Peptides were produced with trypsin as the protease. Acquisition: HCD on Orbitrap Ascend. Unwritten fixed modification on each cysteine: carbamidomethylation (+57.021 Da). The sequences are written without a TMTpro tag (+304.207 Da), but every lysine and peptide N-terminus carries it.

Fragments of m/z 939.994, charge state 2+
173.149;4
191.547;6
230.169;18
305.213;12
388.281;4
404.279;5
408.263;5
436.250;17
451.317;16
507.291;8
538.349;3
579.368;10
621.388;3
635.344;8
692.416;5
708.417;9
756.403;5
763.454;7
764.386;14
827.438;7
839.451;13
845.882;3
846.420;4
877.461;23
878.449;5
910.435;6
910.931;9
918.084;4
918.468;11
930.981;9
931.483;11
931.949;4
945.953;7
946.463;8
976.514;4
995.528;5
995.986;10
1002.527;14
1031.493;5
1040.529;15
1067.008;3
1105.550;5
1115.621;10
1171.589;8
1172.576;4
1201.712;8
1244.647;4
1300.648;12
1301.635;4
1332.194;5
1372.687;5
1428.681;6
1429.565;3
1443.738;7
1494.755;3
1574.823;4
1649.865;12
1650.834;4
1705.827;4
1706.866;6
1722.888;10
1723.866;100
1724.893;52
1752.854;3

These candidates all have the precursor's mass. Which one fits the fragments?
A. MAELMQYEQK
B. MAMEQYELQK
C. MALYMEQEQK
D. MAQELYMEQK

D - MAQELYMEQK.

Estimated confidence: almost certain, 99%
Matched peaks:
m/z 305.213: intact tag
m/z 408.263: a_1
m/z 436.250: b_1
m/z 451.317: y_1
m/z 507.291: b_2
m/z 579.368: y_2
m/z 635.344: b_3
m/z 708.417: y_3
m/z 764.386: b_4
m/z 839.451: y_4
m/z 877.461: b_5
m/z 930.981: prec-H2O(2+)
m/z 931.483: prec-NH3(2+)
m/z 1002.527: y_5
m/z 1040.529: b_6
m/z 1115.621: y_6
m/z 1171.589: b_7
m/z 1244.647: y_7
m/z 1300.648: b_8
m/z 1372.687: y_8
m/z 1428.681: b_9
m/z 1443.738: y_9